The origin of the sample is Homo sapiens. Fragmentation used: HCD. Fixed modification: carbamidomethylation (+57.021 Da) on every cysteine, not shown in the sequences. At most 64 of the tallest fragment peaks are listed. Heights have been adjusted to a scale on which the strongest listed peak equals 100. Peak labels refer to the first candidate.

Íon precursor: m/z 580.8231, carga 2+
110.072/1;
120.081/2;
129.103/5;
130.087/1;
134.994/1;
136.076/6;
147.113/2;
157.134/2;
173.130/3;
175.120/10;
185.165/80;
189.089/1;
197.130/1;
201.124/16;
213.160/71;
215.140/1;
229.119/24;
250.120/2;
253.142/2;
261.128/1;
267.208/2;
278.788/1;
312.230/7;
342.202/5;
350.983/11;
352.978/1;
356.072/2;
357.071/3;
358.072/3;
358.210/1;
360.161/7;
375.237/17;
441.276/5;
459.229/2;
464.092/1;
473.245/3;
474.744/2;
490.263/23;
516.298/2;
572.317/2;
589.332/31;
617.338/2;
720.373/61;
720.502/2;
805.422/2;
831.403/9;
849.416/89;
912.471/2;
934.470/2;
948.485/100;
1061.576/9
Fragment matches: 175.120 is y1; 375.237 is y3; 490.263 is y4; 589.332 is y5; 720.373 is y6; 849.416 is y7; 948.485 is y8; 474.744 is y8^2+; 1061.576 is y9; 213.160 is b2; 312.230 is b3; 441.276 is b4; 572.317 is b5; 358.210 is y3-NH3; 831.403 is y7-H2O; 185.165 is a2; 173.130 is TV-CO internal; 201.124 is TV internal; 229.119 is VE internal; 342.202 is LVE internal; 360.161 is VEM internal; 459.229 is VEMV internal; 473.245 is LVEM internal
Proposed peptides:
1. VLVEMVDTVR | almost certain, 99%
Modifications: none; Error: +3.9 ppm; Matched intensity: 90%; Source protein: DNA-directed RNA polymerase III subunit RPC8 (POLR3H, Q9Y535); Residues: 3-12; Organism: Homo sapiens; Measured neutral mass: 1159.632 Da; Residues the ladder does not order: T8-V9